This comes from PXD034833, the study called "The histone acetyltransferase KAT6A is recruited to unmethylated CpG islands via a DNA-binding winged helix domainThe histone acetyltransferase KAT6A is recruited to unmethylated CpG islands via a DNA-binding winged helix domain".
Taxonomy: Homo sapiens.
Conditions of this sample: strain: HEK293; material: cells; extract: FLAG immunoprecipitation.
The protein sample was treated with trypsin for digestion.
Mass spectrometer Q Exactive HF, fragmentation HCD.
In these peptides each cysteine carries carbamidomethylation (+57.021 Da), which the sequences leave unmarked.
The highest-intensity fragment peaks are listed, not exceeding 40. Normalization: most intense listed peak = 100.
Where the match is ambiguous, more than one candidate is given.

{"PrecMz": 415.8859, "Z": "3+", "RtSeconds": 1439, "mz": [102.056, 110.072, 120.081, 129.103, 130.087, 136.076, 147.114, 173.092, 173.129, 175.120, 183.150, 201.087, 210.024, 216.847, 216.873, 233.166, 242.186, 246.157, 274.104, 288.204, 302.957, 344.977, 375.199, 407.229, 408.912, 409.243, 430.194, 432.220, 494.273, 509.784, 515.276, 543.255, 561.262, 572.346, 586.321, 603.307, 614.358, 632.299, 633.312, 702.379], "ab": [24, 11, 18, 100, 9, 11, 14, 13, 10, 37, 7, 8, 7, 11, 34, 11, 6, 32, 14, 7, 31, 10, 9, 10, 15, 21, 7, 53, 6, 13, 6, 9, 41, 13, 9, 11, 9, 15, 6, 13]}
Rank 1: IKSGEVAEGEAR
Confidence: high, 99%
Elemental formula: C51H88N16O20
Calculated monoisotopic mass: 1244.6361 Da
Error: -0.2 ppm
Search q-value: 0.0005
Protein's organism: Homo sapiens
Neutral mass: 1244.636 Da
What each peak is: y1 at 175.12, y2 at 246.16, y3 at 375.20, y4 at 432.22, y5 at 561.26, y6 at 632.30, b2 at 242.19, b5 at 515.28, b6 at 614.36, y5-H2O at 543.26, internal-SGE at 274.10, imm. E at 102.06